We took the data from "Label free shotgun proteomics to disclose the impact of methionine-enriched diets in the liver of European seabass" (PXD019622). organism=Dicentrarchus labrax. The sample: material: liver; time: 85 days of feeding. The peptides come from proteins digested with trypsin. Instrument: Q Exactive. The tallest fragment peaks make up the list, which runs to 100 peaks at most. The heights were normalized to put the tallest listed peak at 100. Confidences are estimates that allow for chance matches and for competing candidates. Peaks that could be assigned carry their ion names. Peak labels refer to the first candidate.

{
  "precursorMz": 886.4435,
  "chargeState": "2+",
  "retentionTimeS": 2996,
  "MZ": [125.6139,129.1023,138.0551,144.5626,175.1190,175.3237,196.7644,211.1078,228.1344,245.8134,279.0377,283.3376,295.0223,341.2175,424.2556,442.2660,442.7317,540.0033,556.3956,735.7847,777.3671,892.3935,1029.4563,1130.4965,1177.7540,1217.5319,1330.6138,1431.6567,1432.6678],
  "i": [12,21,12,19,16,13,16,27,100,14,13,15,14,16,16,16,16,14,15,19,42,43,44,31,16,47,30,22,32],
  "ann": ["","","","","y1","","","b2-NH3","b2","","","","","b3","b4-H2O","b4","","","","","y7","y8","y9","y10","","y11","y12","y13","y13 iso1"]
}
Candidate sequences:
1) VQITLSTHDC[Carbamidomethyl]GGLSQR (0.99)
Modified residues: carbamidomethylation on C10
Precursor mass error: +2.3 ppm
Share of listed intensity explained: 68%
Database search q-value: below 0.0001
Order taken from the database: V1-Q2, C10-Q15